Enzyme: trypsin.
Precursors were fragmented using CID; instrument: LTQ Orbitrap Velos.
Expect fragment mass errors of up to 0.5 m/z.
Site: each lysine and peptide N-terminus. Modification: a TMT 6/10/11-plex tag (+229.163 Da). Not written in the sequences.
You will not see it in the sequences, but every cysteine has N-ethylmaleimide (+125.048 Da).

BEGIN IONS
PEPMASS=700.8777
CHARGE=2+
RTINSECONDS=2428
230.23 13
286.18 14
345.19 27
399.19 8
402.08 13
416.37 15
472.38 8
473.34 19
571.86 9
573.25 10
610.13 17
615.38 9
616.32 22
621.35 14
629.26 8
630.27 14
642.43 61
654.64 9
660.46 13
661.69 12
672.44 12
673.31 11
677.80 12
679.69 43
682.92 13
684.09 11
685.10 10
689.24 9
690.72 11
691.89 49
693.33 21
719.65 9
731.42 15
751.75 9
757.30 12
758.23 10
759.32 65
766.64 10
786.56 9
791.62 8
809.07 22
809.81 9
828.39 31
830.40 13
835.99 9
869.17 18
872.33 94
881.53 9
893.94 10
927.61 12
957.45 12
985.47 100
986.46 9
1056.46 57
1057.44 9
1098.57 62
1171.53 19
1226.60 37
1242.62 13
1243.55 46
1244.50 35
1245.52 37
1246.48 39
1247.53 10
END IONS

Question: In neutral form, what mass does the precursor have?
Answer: Neutral mass = 2 × (m/z − 1.00728) = 1399.741 Da.

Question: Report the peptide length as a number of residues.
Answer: Its length is 9 residues.

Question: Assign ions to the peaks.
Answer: y(3) at 416.37, y(5) at 642.43, y(7) at 828.39, y(8) at 1056.46, b(1) at 345.19, b(2) at 573.25, b(3) at 630.27, b(4) at 759.32, b(5) at 872.33, b(6) at 985.47, b(7) at 1098.57, b(8) at 1226.60, y(2)-NH3 at 286.18, y(3)-NH3 at 399.19, a(6) at 957.45, p-H2O^2 at 691.89, b(6)+i at 986.46, y(8)+i at 1057.44

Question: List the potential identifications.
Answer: {"DCGELILQR": "very high, 99%"}